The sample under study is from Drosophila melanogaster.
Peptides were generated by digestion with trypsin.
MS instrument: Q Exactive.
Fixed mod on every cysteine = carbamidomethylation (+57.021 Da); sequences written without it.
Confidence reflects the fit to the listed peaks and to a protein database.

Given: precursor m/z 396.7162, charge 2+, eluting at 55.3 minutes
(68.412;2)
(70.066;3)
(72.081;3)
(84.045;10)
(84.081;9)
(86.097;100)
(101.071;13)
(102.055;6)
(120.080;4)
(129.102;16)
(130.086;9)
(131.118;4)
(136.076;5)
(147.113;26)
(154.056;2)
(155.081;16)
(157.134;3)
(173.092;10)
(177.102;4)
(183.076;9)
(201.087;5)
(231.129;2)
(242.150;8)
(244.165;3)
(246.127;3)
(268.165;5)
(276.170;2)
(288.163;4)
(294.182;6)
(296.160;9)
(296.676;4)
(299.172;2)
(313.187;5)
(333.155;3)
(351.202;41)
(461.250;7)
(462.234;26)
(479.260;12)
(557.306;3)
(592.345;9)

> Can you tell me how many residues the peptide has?
Its length is 7 residues.

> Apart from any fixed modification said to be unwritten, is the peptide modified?
Negative.

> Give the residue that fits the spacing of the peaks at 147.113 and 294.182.
Measured gap 147.069 versus residue mass 147.068: a match to phenylalanine (F).

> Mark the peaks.
147.11 [y1], 294.18 [y2], 351.20 [y3], 479.26 [y4], 592.35 [y5], 296.68 [y5²⁺], 201.09 [b2], 129.10 [y1-H2O], 130.09 [y1-NH3], 276.17 [y2-H2O], 461.25 [y4-H2O], 462.23 [y4-NH3], 288.16 [y5-NH3²⁺], 183.08 [b2-H2O], 296.16 [b3-H2O], 102.06 [a1], 173.09 [a2], 242.15 [internal LQ], 299.17 [internal LQG], 313.19 [internal ALQ], 333.16 [internal QGF], 84.05 [imm E-H2O], 84.08 [imm K-NH3], 86.10 [imm L/I], 101.07 [imm Q], 120.08 [imm F]

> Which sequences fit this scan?
EALQGFK 0.99

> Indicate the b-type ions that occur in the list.
b2.

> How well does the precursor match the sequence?
Since the calculated m/z is 396.7162, the error works out to +0.1 ppm.